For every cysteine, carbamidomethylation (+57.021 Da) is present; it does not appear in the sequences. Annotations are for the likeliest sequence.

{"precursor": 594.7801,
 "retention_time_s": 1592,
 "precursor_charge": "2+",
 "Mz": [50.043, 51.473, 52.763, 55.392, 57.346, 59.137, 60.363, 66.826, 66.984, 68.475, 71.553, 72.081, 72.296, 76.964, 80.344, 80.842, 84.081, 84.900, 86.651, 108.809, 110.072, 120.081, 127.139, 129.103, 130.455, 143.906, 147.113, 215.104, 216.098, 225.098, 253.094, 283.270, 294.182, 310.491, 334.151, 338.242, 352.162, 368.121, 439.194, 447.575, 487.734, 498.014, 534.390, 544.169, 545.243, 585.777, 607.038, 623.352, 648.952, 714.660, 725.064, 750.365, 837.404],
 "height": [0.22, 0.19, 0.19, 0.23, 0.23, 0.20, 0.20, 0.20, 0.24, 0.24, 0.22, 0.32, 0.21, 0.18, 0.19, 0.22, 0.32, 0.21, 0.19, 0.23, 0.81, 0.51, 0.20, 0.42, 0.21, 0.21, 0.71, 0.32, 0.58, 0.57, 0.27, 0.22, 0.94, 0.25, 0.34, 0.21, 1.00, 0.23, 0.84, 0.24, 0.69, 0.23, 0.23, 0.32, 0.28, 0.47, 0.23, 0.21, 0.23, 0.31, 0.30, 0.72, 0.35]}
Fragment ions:
72.081  immonium V
84.081  immonium K-NH3
110.072  immonium H
120.081  immonium F
129.103  y1-H2O
147.113  y1
215.104  b2
225.098  int HS
253.094  int DH
294.182  y2
334.151  b3-H2O
352.162  b3
439.194  b4
487.734  y8^2+
545.243  y9^2+
585.777  precursor-H2O^2+
750.365  y6
837.404  y7
Top candidate: VDHSPETEFK (confidence 99%)
Modified residues: none
Precursor error: -0.2 ppm
Backbone bonds with an ion: 6 of 9
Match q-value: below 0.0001
Protein: 5-methyltetrahydropteroyltriglutamate--homocysteine S-methyltransferase (CNAG_01890, J9VXF1)
Residues: 128-137
Protein's organism: Cryptococcus neoformans
Measured neutral mass: 1187.546 Da

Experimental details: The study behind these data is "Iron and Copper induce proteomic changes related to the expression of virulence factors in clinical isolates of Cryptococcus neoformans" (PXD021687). The sample was taken from Cryptococcus neoformans VNI. Sample details: strain: clinical isolate 2807 (VNI); material: cytoplasmic protein extract of yeast cells; medium: minimal medium. Digested with trypsin. Source instrument: Q Exactive HF.